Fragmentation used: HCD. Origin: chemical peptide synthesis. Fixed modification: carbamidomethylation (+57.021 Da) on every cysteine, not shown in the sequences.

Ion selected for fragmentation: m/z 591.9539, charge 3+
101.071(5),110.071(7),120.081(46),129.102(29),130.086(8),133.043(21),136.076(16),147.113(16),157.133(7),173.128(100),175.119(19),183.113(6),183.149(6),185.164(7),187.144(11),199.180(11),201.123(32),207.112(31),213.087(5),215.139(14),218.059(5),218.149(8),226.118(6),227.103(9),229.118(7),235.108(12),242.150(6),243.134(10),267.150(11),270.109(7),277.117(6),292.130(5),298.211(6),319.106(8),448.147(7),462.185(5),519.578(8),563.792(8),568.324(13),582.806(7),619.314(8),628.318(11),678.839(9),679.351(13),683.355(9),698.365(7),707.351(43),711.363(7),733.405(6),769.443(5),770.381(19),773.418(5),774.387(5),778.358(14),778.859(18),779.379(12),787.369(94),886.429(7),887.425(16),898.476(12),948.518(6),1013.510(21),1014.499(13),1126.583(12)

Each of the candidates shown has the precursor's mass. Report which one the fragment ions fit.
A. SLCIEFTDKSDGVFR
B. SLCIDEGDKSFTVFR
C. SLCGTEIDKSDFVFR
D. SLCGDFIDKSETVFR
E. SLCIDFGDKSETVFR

Option C, SLCGTEIDKSDFVFR. Number of matched b and y ions: 4 for A, 4 for B, 13 for C, 5 for D and 4 for E.

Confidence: very strong
What each peak is:
y1 175.119
y4 568.324
y5 683.355
y6 770.381
y7 898.476
y8 1013.510
y9 1126.583
y9^2 563.792
y10^2 628.318
y11^2 678.839
y12^2 707.351
y13^2 787.369
b2 201.123
y10-H2O^2 619.314
y13-H2O^2 778.358
y13-NH3^2 778.859
b2-H2O 183.113
a2 173.128
precursor^2 887.425
int(EI-CO) 215.139
int(CG) 218.059
int(ID) 229.118
int(EI) 243.134
int(CGT) 319.106
int(CGTE) 448.147
imm. F 120.081
imm. C(cam) 133.043